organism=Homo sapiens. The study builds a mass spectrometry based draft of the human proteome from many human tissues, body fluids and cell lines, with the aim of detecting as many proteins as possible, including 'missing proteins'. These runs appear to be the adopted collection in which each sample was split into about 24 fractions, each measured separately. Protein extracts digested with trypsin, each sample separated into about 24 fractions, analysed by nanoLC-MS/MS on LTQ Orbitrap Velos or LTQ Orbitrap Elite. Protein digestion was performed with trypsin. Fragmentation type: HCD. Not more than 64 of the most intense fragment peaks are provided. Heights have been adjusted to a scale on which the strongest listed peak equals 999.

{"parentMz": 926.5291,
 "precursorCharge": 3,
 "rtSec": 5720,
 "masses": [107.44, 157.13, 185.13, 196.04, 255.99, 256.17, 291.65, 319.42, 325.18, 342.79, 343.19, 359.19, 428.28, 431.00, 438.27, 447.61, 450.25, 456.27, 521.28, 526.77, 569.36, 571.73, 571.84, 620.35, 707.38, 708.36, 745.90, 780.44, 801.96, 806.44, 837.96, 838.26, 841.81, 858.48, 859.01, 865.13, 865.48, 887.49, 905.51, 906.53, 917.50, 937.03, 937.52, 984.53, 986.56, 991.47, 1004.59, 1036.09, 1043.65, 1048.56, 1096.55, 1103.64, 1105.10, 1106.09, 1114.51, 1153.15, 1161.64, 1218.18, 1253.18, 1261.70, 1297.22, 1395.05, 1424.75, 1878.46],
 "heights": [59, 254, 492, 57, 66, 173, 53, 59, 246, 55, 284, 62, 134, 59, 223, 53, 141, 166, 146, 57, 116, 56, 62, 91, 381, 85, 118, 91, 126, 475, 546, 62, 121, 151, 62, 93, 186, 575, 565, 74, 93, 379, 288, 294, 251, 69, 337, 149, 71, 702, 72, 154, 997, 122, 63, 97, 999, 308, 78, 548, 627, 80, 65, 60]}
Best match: ALASILLQDHIRDLDVVVVSVAGAFR - 99%
Precursor error: +2.0 ppm
From protein: Atlastin-3 (ATL3, Q6DD88)
Species: Homo sapiens
Measured neutral mass: 2776.565 Da
Fragment annotation:
* 157.13 = a2
* 185.13 = b2
* 256.17 = b3
* 325.18 = b4-H2O
* 343.19 = b4
* 428.28 = a5
* 438.27 = b5-H2O
* 450.25 = y4
* 456.27 = b5
* 521.28 = y5
* 569.36 = b6
* 620.35 = y6
* 707.38 = y7
* 780.44 = b14^2
* 806.44 = y8
* 837.96 = b15^2
* 858.48 = y16^2
* 887.49 = b16^2
* 905.51 = y9
* 937.03 = b17^2
* 984.53 = y18^2
* 986.56 = b18^2
* 1004.59 = y10
* 1036.09 = b19^2
* 1048.56 = y19^2
* 1103.64 = y11
* 1105.10 = y20^2
* 1161.64 = y21^2
* 1218.18 = y22^2
* 1253.18 = y23-NH3^2
* 1261.70 = y23^2
* 1297.22 = y24^2